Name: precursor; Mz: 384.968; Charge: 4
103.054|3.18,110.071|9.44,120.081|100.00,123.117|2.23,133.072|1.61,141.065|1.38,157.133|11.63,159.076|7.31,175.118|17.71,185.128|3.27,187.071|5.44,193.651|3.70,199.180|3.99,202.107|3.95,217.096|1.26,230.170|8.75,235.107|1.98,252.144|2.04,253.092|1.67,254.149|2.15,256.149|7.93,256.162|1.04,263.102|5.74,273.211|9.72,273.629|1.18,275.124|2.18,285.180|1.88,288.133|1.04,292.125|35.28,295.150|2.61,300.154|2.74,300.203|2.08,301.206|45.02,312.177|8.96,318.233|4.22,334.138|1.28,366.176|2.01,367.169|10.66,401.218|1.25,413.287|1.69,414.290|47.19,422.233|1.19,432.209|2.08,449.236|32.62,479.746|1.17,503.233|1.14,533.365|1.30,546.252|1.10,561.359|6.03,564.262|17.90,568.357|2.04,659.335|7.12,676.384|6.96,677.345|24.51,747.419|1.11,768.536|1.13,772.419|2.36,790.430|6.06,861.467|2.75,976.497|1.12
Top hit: (+229.16)-AIFDAILDHHR (confident, 99%)
PTMs: a TMT 6/10/11-plex tag on the N-terminus
Elemental formula: C67[13C]4H110N19[15N]O18
Calculated mass: 1535.8412 Da
Explained intensity: 81%
Backbone bonds with an ion: 10 of 10
Protein: Uncharacterized protein (NEMVEDRAFT_v1g241118, A7RW71)
Position in protein: 55-65
Measured neutral mass: 1535.843 Da
Stretches of unproven order: none
Peak identities: 175.118 is y1+; 312.177 is y2+; 449.236 is y3+; 564.262 is y4+; 677.345 is y5+; 790.430 is y6+; 861.467 is y7+; 976.497 is y8+; 301.206 is b1+; 414.290 is b2+; 561.359 is b3+; 676.384 is b4+; 747.419 is b5+; 295.150 is y2-NH3+; 432.209 is y3-NH3+; 546.252 is y4-H2O+; 273.629 is y4-H2O++; 659.335 is y5-H2O+; 772.419 is y6-H2O+; 422.233 is y7-H2O++; 479.746 is y8-H2O++; 273.211 is a1+; 533.365 is a3+; 157.133 is int. AI-CO; 159.076 is int. DA-CO; 185.128 is int. AI; 187.071 is int. DA; 235.107 is int. FD-CO; 253.092 is int. DH; 263.102 is int. FD; 275.124 is int. HH; 300.154 is int. DAI; 334.138 is int. FDA; 366.176 is int. LDH; 503.233 is int. LDHH; 110.071 is imm H; 120.081 is imm F; 230.170 is cleaved tag

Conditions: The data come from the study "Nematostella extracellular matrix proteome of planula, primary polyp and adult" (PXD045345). The sample was obtained from Nematostella vectensis. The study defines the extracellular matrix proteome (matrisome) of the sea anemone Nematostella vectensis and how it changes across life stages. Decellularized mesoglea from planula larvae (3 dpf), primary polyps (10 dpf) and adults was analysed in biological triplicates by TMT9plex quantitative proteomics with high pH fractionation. Sample conditions: material: decellularized mesoglea (extracellular matrix). The proteins underwent trypsin digestion. Recorded on Q Exactive.